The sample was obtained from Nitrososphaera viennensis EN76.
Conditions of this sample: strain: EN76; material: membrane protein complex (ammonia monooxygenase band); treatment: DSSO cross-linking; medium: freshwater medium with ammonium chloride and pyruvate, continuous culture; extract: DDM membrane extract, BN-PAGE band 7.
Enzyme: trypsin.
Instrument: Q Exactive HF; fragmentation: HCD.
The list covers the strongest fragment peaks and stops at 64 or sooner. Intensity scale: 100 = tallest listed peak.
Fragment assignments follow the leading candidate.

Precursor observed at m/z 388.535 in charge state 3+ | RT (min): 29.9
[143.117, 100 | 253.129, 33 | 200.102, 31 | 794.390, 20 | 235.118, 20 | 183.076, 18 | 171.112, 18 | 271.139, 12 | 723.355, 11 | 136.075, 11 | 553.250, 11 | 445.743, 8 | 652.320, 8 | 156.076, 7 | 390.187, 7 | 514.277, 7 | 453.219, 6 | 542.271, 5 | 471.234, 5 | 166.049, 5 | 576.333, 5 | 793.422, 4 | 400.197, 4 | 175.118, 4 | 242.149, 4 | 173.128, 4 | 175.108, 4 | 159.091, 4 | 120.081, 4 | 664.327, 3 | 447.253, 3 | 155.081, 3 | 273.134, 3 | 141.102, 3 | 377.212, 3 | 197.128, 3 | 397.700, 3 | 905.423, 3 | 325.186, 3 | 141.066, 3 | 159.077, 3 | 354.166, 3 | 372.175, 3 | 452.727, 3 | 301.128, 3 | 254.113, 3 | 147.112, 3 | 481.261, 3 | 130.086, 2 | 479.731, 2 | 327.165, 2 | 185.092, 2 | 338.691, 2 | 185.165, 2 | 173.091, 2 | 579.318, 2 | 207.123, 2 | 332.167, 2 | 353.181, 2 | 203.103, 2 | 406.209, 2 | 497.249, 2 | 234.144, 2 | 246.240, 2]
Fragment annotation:
- a2, 143.117
- y2, 253.129
- int AQ, 200.102
- y7, 794.390
- y2-18, 235.118
- b2, 171.112
- int AQA, 271.139
- y6, 723.355
- Y immonium, 136.075
- y4, 553.250
- y5, 652.320
- y1, 156.076
- y3, 390.187
- y8-17(2+), 453.219
- int AVYH, 471.234
- int VYH, 400.197
- b3, 242.149
- int YH-28, 273.134
- y7(2+), 397.700
- y8-17, 905.423
- y3-18, 372.175
- int YH, 301.128
- b4-17, 353.181
- y9(2+), 497.249
Possible peptides:
- GIAQAAVYHPH (99%)
Modifications: none; Calculated mass: 1162.5883 Da; Share of listed intensity explained: 70%; Cleavages seen: 9 of 10; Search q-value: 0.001; Taxon: Nitrososphaera viennensis; Observed mass: 1162.583 Da